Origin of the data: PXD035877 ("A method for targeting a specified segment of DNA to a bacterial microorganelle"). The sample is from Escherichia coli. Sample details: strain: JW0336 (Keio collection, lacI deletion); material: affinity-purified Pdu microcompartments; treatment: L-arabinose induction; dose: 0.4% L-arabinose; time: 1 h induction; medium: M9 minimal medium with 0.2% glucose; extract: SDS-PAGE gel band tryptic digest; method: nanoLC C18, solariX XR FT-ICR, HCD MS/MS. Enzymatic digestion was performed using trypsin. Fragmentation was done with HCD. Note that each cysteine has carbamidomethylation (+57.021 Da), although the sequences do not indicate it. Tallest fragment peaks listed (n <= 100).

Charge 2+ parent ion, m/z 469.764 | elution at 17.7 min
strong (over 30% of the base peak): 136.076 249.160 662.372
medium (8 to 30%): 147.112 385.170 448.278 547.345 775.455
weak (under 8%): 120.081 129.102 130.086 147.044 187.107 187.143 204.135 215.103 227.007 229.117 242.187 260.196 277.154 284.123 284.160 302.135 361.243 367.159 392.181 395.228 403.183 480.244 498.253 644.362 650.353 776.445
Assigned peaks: 136.08 [imm Y], 662.37 [y(6)], 249.16 [a(2)], 775.46 [y(7)], 448.28 [y(4)], 547.35 [y(5)], 147.11 [y(1)], 215.10 [internal-DV], 129.10 [y(1)-H2O], 187.11 [internal-VS], 260.20 [y(2)], 130.09 [y(1)-NH3], 361.24 [y(3)], 277.15 [b(2)], 284.12 [internal-DVS-H2O], 644.36 [y(6)-H2O], 403.18 [internal-DVST], 229.12 [internal-LD], 392.18 [b(3)], 302.14 [internal-DVS], 242.19 [y(2)-H2O]
Suggested sequence: YLDVSTLK
Match probability: 0.99
Mods: none | Molecular formula: C43H71N9O14 | Intensity explained: 88% | Cleavages seen: 7 of 7 | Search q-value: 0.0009 | Observed mass: 937.513 Da | Order taken from the database: none